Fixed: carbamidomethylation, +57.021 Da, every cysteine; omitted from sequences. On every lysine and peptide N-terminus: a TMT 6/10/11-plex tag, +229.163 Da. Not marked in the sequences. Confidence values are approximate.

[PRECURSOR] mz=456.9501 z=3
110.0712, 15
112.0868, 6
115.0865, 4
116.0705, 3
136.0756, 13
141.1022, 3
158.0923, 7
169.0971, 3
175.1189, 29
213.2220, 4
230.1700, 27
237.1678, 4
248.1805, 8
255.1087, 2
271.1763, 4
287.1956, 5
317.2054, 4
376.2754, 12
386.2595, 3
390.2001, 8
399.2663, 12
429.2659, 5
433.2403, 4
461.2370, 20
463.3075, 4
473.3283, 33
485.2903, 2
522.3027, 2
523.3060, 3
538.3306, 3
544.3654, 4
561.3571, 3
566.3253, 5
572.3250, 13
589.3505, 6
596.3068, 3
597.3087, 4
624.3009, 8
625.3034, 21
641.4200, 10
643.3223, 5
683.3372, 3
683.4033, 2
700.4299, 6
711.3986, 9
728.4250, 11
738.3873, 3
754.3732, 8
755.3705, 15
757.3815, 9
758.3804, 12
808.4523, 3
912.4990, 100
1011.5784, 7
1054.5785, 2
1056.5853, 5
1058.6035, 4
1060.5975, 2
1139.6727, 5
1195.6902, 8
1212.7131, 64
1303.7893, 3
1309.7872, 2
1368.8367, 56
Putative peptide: GLGDRPAPK (firm, 99%)
Mods: only the fixed ones; Formula: C55[13C]8H107N15[15N]2O16; Explained intensity: 32%; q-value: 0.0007; Measured neutral mass: 1367.828 Da; Residues whose order the peaks leave open: G3-D4
Peaks accounted for:
m/z 376.2754: y1
m/z 473.3283: y2
m/z 237.1678: y2^2+
m/z 544.3654: y3
m/z 641.4200: y4
m/z 399.2663: y5^2+
m/z 485.2903: y7^2+
m/z 287.1956: b1
m/z 572.3250: b4
m/z 728.4250: b5
m/z 711.3986: b5-NH3
m/z 808.4523: b6-NH3
m/z 700.4299: a5
m/z 1368.8367: prec
m/z 112.0868: R-NH3 immonium
m/z 230.1700: intact tag

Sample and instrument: The sample was obtained from Homo sapiens. Experimental condition: material: esophageal biopsy; multiplexed: Barrett's esophagus, paired adjacent normal and non-Barrett's control biopsies. Digestion protease: trypsin. Data acquired on Q Exactive HF-X. Where isotope peaks gave a fragment's charge, it was converted to its singly charged m/z.